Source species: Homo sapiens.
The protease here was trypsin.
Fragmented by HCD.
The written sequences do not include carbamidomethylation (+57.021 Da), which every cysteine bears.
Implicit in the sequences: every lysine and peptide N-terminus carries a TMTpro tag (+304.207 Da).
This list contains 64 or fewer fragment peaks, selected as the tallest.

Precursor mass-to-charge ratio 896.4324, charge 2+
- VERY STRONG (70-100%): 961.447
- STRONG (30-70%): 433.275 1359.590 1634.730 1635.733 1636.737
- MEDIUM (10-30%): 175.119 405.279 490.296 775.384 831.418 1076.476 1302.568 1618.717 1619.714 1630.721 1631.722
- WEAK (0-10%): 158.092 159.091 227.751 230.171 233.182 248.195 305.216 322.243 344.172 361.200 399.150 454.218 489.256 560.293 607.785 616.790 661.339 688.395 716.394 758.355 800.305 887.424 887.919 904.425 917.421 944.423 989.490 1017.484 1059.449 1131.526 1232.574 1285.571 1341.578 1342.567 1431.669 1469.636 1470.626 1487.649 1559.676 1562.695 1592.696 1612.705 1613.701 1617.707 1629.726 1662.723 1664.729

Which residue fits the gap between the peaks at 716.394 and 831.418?
They sit 115.024 apart, and that matches aspartate (D) (residue mass 115.027).

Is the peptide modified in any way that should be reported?
No, nothing to report.

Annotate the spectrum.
{"175.12": "y1 +R", "361.20": "y2 +W", "489.26": "y3 +Q", "560.29": "y4 +A", "661.34": "y5 +T", "775.38": "y6 +N", "904.43": "y7 +E", "961.45": "y8 +G", "1076.48": "y9 +D", "1302.57": "y11 +PE", "1359.59": "y12 +G", "433.28": "b1 +Q", "490.30": "b2 +G", "716.39": "b4 +PE", "831.42": "b5 +D", "1017.48": "b7 +GE", "1131.53": "b8 +N", "1232.57": "b9 +T", "1431.67": "b11 +AQ", "158.09": "y1-17", "344.17": "y2-17", "758.36": "y6-17", "944.42": "y8-17", "1059.45": "y9-17", "1341.58": "y12-18", "1342.57": "y12-17", "405.28": "a1", "688.40": "a4", "989.49": "a7", "887.42": "parent-18^2", "887.92": "parent-17^2", "399.15": "int GPED", "159.09": "immonium W", "305.22": "cleaved tag"}

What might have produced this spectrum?
QGPEDGENTAQWR
Confidence: 0.99

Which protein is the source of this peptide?
Presenilin-2 (PSEN2, P49810), residues 36 to 48.

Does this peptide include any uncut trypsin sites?
The peptide contains none.